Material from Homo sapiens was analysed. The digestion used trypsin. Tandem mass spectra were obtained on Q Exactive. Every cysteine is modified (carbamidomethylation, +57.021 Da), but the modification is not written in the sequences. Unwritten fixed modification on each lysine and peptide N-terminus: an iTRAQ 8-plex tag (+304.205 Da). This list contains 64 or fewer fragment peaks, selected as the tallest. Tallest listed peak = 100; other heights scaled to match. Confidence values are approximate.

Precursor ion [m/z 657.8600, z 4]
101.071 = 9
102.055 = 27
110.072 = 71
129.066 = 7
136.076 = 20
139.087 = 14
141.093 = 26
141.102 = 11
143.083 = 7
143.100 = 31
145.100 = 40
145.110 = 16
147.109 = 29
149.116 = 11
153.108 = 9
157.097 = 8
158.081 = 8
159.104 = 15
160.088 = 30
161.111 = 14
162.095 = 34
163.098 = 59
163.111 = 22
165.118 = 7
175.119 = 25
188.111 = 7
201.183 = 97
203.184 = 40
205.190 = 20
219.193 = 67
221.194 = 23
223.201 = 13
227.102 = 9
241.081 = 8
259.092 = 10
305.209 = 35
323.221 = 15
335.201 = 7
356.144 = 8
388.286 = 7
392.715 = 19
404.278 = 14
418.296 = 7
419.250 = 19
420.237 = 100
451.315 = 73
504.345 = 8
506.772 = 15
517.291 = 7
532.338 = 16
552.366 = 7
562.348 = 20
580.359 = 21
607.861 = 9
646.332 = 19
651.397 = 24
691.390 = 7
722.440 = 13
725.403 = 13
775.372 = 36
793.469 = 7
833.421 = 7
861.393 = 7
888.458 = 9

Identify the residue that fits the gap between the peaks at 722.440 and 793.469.
The interval measures 71.029 and matches alanine (A), residue mass 71.037.

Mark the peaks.
101.07 (Imm-Q) | 102.06 (Imm-E) | 305.21 (cleaved tag) | 356.14 (internal-PEE) | 420.24 (b1) | 451.32 (y1) | 517.29 (b2) | 562.35 (y2-H2O) | 580.36 (y2) | 646.33 (b3) | 651.40 (y3) | 691.39 (internal-EKE) | 722.44 (y4) | 725.40 (b7++) | 775.37 (b4) | 793.47 (y5) | 888.46 (b5)

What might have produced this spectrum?
DPEEIEKEEQAAAEK (almost certain, 99%)

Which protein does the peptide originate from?
Small ribosomal subunit protein uS2B (RPSA2, A0A8I5KQE6), residues 206 to 220; the same sequence is also encoded elsewhere (other genes: 1).

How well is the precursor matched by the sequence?
We calculate m/z 657.8587, so the error is +1.9 ppm.

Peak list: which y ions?
y1, y2, y3, y4 and y5.